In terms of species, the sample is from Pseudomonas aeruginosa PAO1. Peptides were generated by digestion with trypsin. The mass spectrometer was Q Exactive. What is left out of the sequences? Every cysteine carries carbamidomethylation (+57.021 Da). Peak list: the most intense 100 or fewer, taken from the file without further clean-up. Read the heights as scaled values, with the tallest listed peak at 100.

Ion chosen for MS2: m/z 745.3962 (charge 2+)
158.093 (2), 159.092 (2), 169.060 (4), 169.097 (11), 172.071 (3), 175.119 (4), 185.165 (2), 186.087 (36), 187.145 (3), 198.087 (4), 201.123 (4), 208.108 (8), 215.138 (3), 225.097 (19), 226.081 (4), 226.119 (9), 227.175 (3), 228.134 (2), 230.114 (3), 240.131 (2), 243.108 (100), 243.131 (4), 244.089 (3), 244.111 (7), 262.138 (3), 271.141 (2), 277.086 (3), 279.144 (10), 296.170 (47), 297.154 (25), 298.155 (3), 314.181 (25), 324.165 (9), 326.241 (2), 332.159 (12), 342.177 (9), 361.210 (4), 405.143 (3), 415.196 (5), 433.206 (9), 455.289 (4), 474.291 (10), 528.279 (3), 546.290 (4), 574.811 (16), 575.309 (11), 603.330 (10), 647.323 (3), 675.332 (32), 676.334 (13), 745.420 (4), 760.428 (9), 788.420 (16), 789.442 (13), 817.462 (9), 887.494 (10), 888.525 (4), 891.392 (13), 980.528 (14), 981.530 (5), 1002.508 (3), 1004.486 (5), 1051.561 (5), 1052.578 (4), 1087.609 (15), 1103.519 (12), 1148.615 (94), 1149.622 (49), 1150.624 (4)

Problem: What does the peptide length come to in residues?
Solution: The peptide has 14 residues.

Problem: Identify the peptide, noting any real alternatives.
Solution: ANGVPAYTLEIVDK (99%)

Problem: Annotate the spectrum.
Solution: 158.093 a2, 169.060 b2-17, 169.097 int. PA, 172.071 int. NG, 186.087 b2, 187.145 int. TL-28, 215.138 int. TL, 225.097 b3-18, 226.081 b3-17, 243.108 b3, 244.111 b3 13C, 262.138 y2, 271.141 int. NGV, 314.181 a4, 324.165 b4-18, 332.159 int. PAY, 342.177 b4, 361.210 y3, 433.206 int. PAYT, 474.291 y4, 546.290 int. PAYTL, 574.811 y10^2, 575.309 y10^2 13C, 603.330 y5, 675.332 int. PAYTLE, 676.334 int. PAYTLE 13C, 817.462 y7, 980.528 y8, 981.530 y8 13C, 1051.561 y9, 1148.615 y10, 1149.622 y10 13C, 1150.624 y10 13C2

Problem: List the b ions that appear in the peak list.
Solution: b2, b3 and b4.

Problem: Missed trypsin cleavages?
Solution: Count: 0.